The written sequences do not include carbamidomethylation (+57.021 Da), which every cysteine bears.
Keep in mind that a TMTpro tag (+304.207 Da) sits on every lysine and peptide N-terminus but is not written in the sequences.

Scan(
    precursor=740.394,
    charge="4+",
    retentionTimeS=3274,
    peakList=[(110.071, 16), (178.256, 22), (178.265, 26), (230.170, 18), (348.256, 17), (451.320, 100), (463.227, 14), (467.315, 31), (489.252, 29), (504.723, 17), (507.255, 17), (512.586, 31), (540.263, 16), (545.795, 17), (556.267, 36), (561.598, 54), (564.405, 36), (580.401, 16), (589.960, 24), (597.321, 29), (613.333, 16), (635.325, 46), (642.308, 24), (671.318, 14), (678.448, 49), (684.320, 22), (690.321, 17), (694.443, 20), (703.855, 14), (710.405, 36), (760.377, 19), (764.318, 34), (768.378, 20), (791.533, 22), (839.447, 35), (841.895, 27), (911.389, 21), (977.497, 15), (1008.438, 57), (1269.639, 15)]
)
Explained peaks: no assignments
Proposed sequence: unidentified
Measured neutral mass: 2957.547 Da

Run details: The origin of the sample is Mus musculus. Recorded for this sample: material: heart. Protein digestion was performed with trypsin. The spectra come from Orbitrap Fusion Lumos, and fragmentation was by HCD.